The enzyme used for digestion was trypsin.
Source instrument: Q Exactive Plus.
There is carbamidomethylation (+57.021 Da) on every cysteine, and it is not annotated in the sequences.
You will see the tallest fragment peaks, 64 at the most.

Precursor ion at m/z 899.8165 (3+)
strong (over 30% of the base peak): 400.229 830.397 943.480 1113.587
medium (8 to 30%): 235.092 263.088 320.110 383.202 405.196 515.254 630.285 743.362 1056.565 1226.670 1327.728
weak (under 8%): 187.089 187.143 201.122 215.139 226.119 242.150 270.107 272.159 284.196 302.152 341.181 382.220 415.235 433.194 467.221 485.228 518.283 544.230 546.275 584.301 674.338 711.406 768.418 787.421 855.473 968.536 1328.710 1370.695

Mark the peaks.
* 400.229 = y3
* 515.254 = y4
* 630.285 = y5
* 743.362 = y6
* 830.397 = y7
* 943.480 = y8
* 1056.565 = y9
* 1113.587 = y10
* 1226.670 = y11
* 1327.728 = y12
* 263.088 = b2
* 320.110 = b3
* 433.194 = b4
* 546.275 = b5
* 674.338 = b6
* 787.421 = b7
* 1370.695 = b13
* 382.220 = y3-H2O
* 383.202 = y3-NH3
* 235.092 = a2
* 405.196 = a4
* 518.283 = a5
* 187.143 = int(TI-CO)
* 201.122 = int(LS)
* 215.139 = int(TI)
* 226.119 = int(PQ)
* 242.150 = int(LQ)
* 270.107 = int(GPD)
* 272.159 = int(TIG)
* 284.196 = int(GLL)
* 302.152 = int(MGL)
* 341.181 = int(PDK)
* 415.235 = int(MGLL)

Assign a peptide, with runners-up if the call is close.
1. MMGLLQLSGPDKVTIGLLSLDDPQR: 99%